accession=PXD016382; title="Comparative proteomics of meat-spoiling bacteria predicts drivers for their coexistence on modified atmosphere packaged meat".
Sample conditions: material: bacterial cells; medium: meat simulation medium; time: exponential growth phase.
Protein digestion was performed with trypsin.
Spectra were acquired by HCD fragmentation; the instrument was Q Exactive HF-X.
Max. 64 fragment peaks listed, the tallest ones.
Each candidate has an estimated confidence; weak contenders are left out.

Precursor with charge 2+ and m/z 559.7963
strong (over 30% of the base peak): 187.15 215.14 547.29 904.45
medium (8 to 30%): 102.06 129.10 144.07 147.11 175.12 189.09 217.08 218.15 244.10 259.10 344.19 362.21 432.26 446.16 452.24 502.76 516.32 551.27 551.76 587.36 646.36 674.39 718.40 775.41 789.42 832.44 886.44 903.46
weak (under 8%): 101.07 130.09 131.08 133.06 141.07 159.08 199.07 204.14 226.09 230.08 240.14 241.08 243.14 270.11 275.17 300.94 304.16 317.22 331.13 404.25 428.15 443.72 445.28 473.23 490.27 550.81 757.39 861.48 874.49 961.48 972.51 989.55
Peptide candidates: {"TLEEVGGASAGK": 0.99}
Modifications: none; Theoretical neutral mass: 1117.5615 Da; Share of listed intensity explained: 53%; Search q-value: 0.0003
Assigned peaks: y1 147.11, y2 204.14, y3 275.17, y4 362.21, y6 490.27, y7 547.29, y8 646.36, y9 775.41, y10 904.45, b2 215.14, b3 344.19, b4 473.23, y1-H2O 129.10, y1-NH3 130.09, y9-H2O 757.39, y10-H2O 886.44, y10-H2O 2+ 443.72, a2 187.15, internal EE-H2O 241.08, internal LE 243.14, internal EE 259.10, immonium E 102.06
Probable second peptide in the scan: ASENMAAQVAK [z=2] - b2 159.08, y2 218.15, y3 317.22, y4 445.28, y5 516.32, y6 587.36, y7 718.40, y8 832.44